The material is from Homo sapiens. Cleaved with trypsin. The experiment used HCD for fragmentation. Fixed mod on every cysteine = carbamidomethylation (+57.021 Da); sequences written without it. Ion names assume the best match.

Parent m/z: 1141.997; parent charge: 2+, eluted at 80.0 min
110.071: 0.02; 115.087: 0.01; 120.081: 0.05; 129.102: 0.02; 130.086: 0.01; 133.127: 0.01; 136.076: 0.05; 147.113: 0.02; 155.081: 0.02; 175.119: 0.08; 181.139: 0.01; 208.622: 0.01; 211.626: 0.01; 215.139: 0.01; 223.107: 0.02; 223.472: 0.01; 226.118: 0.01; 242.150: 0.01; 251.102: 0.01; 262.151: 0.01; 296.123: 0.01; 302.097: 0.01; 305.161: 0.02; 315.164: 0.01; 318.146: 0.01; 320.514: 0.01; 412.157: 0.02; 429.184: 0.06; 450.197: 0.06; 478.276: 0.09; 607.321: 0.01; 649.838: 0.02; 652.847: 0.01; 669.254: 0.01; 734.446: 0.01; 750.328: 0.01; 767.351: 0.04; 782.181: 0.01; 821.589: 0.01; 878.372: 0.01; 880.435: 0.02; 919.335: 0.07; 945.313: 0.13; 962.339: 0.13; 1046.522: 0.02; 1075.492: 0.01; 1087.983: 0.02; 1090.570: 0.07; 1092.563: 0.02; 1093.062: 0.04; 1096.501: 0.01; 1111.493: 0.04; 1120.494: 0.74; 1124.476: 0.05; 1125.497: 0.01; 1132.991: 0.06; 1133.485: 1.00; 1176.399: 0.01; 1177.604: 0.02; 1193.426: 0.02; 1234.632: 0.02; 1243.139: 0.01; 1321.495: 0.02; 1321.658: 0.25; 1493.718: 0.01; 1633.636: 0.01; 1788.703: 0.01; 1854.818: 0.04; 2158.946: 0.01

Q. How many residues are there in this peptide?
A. 21 residues.

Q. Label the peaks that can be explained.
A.
175.119	y1 +R
478.276	y4 +GVF
607.321	y5 +E
767.351	y6 +C
880.435	y7 +L
1090.570	y9 +PL
1177.604	y10 +S
1234.632	y11 +G
1321.658	y12 +S
1493.718	y14 +GD
1854.818	y17 +SCN
429.184	b4
962.339	b9
1193.426	b12 +SGS
305.161	y2-NH3
750.328	y6-NH3
412.157	b4-NH3
945.313	b9-NH3
1176.399	b12-NH3
1788.703	b17-NH3
1132.991	parent-H2O(2+)
1133.485	parent-NH3(2+)
120.081	imm(F)

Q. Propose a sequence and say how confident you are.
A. (carb)-GGRDSCNGDSGSPLLCEGVFR - 0.99

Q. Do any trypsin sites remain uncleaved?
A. The number of missed sites is 1: after R3.